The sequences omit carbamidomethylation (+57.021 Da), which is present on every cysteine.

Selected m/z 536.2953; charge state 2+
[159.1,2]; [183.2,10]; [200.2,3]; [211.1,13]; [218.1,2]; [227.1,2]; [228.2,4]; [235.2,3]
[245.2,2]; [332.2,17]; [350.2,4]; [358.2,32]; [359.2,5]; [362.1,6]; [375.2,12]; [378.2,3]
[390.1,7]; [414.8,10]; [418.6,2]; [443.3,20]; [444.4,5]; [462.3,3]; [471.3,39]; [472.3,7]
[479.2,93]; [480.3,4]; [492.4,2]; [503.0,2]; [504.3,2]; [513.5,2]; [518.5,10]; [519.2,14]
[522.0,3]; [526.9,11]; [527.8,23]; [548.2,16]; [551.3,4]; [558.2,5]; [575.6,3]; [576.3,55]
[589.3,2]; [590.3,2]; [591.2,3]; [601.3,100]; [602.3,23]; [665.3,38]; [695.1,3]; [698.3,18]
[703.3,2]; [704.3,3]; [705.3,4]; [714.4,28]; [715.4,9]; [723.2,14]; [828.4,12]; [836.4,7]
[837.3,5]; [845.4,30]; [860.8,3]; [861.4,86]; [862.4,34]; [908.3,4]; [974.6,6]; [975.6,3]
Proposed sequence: PLFLPEAER
Posterior probability: 99%
Modifications: none
Elemental formula: C50H78N12O14
Monoisotopic mass: 1070.5760 Da
Mass error: +0.0 ppm
Matched intensity: 48%
Cleavages seen: 6 of 8
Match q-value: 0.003
Protein match: ATP-dependent Clp protease proteolytic subunit (CHLRE_14g619100v5, A0A2K3CXW8)
Taxon: Chlamydomonas reinhardtii
Residues the ladder does not order: A7-R9
Fragment ions:
183.2 → a(2)
211.1 → b(2)
358.2 → b(3)
359.2 → b(3) iso1
375.2 → y(3)
443.3 → a(4)
471.3 → b(4)
472.3 → b(4) iso1
504.3 → y(4)
601.3 → y(5)
602.3 → y(5) iso1
714.4 → y(6)
715.4 → y(6) iso1
861.4 → y(7)
862.4 → y(7) iso1
974.6 → y(8)
975.6 → y(8) iso1

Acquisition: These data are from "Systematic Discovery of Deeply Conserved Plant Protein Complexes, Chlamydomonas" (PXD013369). Taxonomy: Chlamydomonas reinhardtii. Experimental condition: run type: fraction series; material: whole cells; fraction: 50. enzyme=trypsin. Method used for fragmentation: CID. Fragment tolerance: 0.5 m/z.